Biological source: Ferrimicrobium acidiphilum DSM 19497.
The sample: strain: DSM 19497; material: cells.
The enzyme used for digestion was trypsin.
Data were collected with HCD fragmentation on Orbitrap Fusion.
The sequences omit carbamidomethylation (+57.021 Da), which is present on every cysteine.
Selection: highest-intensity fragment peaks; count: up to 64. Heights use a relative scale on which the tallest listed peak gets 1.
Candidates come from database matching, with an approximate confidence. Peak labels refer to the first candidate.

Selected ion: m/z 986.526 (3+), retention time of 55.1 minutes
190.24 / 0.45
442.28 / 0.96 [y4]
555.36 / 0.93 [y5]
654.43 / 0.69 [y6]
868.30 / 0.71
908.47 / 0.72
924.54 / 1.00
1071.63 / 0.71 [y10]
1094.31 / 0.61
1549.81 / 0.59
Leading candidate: LTGLTIEQM(+15.99)DIVELNEAFAAQVLPVAR [low]